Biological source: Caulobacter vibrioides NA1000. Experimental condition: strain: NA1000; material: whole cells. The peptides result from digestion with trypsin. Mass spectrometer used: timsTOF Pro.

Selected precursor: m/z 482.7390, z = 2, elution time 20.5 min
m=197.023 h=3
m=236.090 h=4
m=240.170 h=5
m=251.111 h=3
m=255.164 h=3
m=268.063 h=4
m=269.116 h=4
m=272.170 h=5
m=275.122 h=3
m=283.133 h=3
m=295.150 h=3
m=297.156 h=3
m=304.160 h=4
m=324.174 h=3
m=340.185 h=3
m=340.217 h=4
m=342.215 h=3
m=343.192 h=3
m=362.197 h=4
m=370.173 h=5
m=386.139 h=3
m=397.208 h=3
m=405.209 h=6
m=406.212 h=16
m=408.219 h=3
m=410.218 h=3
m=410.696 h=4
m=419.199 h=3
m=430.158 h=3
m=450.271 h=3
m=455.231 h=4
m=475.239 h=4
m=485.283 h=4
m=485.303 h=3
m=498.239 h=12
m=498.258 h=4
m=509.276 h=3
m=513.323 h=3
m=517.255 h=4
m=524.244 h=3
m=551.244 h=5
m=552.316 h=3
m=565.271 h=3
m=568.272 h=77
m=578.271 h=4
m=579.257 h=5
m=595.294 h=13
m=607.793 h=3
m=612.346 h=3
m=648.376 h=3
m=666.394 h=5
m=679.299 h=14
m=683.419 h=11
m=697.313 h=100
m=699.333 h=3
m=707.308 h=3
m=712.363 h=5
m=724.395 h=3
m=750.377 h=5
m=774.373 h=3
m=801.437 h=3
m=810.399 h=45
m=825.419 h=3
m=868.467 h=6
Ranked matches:
  GPIEYTER (0.99)
PTMs: none; Molecular formula: C42H65N11O15; Monoisotopic mass: 963.4662 Da; Intensity explained: 54%; Cleavages seen: 5 of 7; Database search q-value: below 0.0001; Species: Caulobacter vibrioides; Neutral mass: 963.463 Da; Order not fixed by the main ion series: G1-P2, E7-R8
Explained peaks:
m=197.023 h=3 <unknown>
m=236.090 h=4 <unknown>
m=240.170 h=5 <a3>
m=251.111 h=3 <unknown>
m=255.164 h=3 <unknown>
m=268.063 h=4 <unknown>
m=269.116 h=4 <unknown>
m=272.170 h=5 <unknown>
m=275.122 h=3 <unknown>
m=283.133 h=3 <unknown>
m=295.150 h=3 <unknown>
m=297.156 h=3 <unknown>
m=304.160 h=4 <y2>
m=324.174 h=3 <unknown>
m=340.185 h=3 <int. PIE>
m=340.217 h=4 <unknown>
m=342.215 h=3 <unknown>
m=343.192 h=3 <unknown>
m=362.197 h=4 <unknown>
m=370.173 h=5 <unknown>
m=386.139 h=3 <unknown>
m=397.208 h=3 <b4>
m=405.209 h=6 <y3>
m=406.212 h=16 <unknown>
m=408.219 h=3 <unknown>
m=410.218 h=3 <unknown>
m=410.696 h=4 <unknown>
m=419.199 h=3 <unknown>
m=430.158 h=3 <unknown>
m=450.271 h=3 <unknown>
m=455.231 h=4 <unknown>
m=475.239 h=4 <unknown>
m=485.283 h=4 <unknown>
m=485.303 h=3 <unknown>
m=498.239 h=12 <unknown>
m=498.258 h=4 <unknown>
m=509.276 h=3 <unknown>
m=513.323 h=3 <unknown>
m=517.255 h=4 <unknown>
m=524.244 h=3 <unknown>
m=551.244 h=5 <y4-NH3>
m=552.316 h=3 <unknown>
m=565.271 h=3 <unknown>
m=568.272 h=77 <y4>
m=578.271 h=4 <unknown>
m=579.257 h=5 <unknown>
m=595.294 h=13 <unknown>
m=607.793 h=3 <unknown>
m=612.346 h=3 <unknown>
m=648.376 h=3 <unknown>
m=666.394 h=5 <unknown>
m=679.299 h=14 <y5-H2O>
m=683.419 h=11 <unknown>
m=697.313 h=100 <y5>
m=699.333 h=3 <unknown>
m=707.308 h=3 <unknown>
m=712.363 h=5 <unknown>
m=724.395 h=3 <unknown>
m=750.377 h=5 <unknown>
m=774.373 h=3 <unknown>
m=801.437 h=3 <unknown>
m=810.399 h=45 <y6>
m=825.419 h=3 <unknown>
m=868.467 h=6 <unknown>